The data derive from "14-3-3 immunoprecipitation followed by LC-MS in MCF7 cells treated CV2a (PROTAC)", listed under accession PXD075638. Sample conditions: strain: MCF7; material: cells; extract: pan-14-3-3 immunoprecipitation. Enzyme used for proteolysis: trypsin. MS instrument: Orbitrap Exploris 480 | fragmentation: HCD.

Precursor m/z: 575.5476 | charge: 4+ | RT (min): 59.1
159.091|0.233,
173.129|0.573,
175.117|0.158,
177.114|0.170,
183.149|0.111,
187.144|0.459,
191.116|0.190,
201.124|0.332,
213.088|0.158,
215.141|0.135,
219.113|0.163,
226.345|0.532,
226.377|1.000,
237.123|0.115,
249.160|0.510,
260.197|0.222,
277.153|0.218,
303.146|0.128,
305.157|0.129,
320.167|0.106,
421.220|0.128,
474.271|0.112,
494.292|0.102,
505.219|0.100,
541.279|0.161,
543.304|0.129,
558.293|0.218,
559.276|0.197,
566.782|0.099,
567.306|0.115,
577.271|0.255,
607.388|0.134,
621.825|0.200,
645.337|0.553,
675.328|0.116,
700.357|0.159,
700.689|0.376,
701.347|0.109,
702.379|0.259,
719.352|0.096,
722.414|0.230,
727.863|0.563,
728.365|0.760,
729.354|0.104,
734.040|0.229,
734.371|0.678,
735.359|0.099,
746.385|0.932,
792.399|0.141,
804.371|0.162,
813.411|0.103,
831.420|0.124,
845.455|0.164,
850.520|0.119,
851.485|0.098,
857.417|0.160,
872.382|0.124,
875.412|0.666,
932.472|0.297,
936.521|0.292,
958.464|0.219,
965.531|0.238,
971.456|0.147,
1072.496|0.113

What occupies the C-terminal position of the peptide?
K = lysine.

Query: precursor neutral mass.
That works out to 2298.161 Da: (m/z − 1.00728) × 4.

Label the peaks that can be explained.
* 260.197 = y2+
* 494.292 = y4+
* 607.388 = y5+
* 722.414 = y6+
* 850.520 = y7+
* 965.531 = y8+
* 621.825 = y10++
* 727.863 = y12++
* 700.357 = y17+++
* 734.040 = y18+++
* 201.124 = b2+
* 845.455 = b7+
* 474.271 = y8-H2O++
* 719.352 = y12-NH3++
* 173.129 = a2+
* 421.220 = internal-TYR
* 700.689 = y17+++ iso1
* 728.365 = y12++ iso1

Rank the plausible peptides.
1) VTYRPLDPDNYDKDLSFIK: 0.99

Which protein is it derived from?
6-phosphofructo-2-kinase/fructose-2,6-bisphosphatase 2 (PFKFB2, O60825), residues 199 to 217.

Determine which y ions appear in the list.
y2, y4, y5, y6, y7, y8, y10, y12, y17 and y18.

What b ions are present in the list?
b2 and b7.

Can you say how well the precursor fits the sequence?
Since the calculated m/z is 575.5456, the error works out to +3.5 ppm.